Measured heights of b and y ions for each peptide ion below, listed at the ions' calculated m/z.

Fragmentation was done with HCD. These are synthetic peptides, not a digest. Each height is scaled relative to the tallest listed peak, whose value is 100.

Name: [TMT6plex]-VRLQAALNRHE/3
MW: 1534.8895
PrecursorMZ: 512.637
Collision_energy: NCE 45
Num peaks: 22
148.060 42 y1
243.174 38 b2²⁺
285.119 95 y2
299.716 8 b3²⁺
329.239 33 b1
363.745 19 b4²⁺
399.263 34 b5²⁺
434.782 88 b6²⁺
441.220 10 y3
485.340 25 b2
491.324 62 b7²⁺
548.345 93 b8²⁺
555.263 30 y4
598.424 100 b3
668.347 36 y5
739.385 32 y6
797.519 7 b5
810.422 32 y7
868.557 23 b6
938.480 8 y8
1051.564 11 y9
1095.684 8 b8

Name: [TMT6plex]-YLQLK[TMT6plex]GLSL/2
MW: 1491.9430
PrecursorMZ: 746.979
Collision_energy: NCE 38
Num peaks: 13
219.134 6 y2
393.234 100 b1
506.318 49 b2
552.863 58 b5²⁺
581.373 62 b6²⁺
634.376 56 b3
637.915 66 b7²⁺
681.431 38 b8²⁺
746.497 69 y5
859.581 19 y6
987.640 19 y7
1100.724 24 y8
1161.740 1 b6

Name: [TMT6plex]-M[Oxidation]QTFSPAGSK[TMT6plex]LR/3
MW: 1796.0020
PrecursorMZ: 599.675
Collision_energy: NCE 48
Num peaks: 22
175.119 100 y1
288.203 15 y2
323.234 9 y3²⁺
366.750 2 y4²⁺
377.206 16 b1
395.261 7 y5²⁺
430.779 4 y6²⁺
479.306 55 y7²⁺
505.264 11 b2
522.822 15 y8²⁺
596.356 21 y9²⁺
606.312 8 b3
645.461 3 y3
646.880 4 y10²⁺
710.909 2 y11²⁺
789.514 12 y5
840.412 2 b5
860.552 11 y6
957.604 34 y7
1044.636 13 y8
1191.705 8 y9
1292.752 4 y10

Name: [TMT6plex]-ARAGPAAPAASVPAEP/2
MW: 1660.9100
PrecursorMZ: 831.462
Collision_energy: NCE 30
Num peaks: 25
116.071 7 y1
245.113 7 y2
316.150 3 y3
413.203 63 y4
457.308 1 b2
461.277 1 b8²⁺
496.796 3 b9²⁺
512.271 3 y5
528.346 1 b3
532.314 14 b10²⁺
575.830 64 b11²⁺
585.367 1 b4
625.364 85 b12²⁺
673.891 6 b13²⁺
709.409 27 b14²⁺
753.457 2 b6
773.931 100 b15²⁺
824.494 11 b7
838.430 1 y9
992.584 2 b9
1063.621 5 b10
1150.653 10 b11
1249.721 68 b12
1417.811 3 b14
1546.854 2 b15